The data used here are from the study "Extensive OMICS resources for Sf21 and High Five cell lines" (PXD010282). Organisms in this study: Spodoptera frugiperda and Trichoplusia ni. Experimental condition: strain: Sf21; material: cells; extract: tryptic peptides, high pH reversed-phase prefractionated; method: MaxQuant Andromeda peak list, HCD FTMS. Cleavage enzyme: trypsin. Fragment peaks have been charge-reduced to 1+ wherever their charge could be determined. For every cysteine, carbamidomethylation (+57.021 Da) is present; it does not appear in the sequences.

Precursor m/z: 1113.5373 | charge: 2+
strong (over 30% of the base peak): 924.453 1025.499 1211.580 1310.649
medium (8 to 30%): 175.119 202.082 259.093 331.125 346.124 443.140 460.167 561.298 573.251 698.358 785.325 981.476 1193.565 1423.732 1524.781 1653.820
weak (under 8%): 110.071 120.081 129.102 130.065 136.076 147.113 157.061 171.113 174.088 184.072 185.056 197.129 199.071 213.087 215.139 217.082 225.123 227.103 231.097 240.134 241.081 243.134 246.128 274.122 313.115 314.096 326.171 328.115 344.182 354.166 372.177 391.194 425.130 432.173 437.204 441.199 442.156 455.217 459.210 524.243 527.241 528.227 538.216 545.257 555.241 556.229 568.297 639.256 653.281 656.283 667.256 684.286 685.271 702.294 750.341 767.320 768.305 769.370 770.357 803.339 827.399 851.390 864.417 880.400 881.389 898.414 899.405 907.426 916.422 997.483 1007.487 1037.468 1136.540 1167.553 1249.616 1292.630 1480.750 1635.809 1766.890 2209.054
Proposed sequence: NSEELETLVWTPEHGLTDR
Confidence: high, 99%
PTMs: none | Monoisotopic mass: 2225.0600 Da | Mass error: +0.0 ppm | Share of listed intensity explained: 83% | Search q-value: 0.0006 | Measured neutral mass: 2225.060 Da | Residues whose order the peaks leave open: N1-S2, G15-L16, T17-D18
Marked peaks: 1211.58 y10, 924.45 y8, 1310.65 y11, 1025.50 y9, 1524.78 y13, 460.17 b4, 698.36 y6, 1423.73 y12, 202.08 b2, 175.12 y1, 1653.82 y14, 785.33 b7-H2O, 331.13 b3, 561.30 y5, 573.25 b5, 259.09 internal-EE, 1193.57 y10-H2O, 443.14 b4-NH3, 346.12 internal-SEE, 243.13 internal-EL, 803.34 b7, 326.17 internal-LET-H2O, 442.16 b4-H2O, 372.18 internal-EEL, 313.12 b3-H2O, 899.41 b8-NH3, 354.17 internal-EEL-H2O, 898.41 b8-H2O, 215.14 internal-TL, 555.24 b5-H2O, 391.19 y3, 556.23 b5-NH3, 702.29 b6, 1292.63 y11-H2O, 344.18 internal-LET, 916.42 b8, 217.08 internal-SE, 314.10 b3-NH3, 907.43 y8-NH3, 545.26 a5, 1635.81 y14-H2O, 1007.49 y9-H2O, 685.27 b6-NH3, 997.48 b9-H2O, 827.40 y7, 197.13 internal-TL-H2O, 241.08 internal-EE-H2O, 213.09 internal-ET-H2O, 328.12 internal-SEE-H2O, 184.07 b2-H2O, 459.21 internal-SEEL, 185.06 b2-NH3, 174.09 a2, 110.07 imm(H), 231.10 internal-ET, 684.29 b6-H2O, 171.11 internal-GL, 225.12 internal-EL-H2O, 227.10 internal-PE, 199.07 internal-SE-H2O, 432.17 a4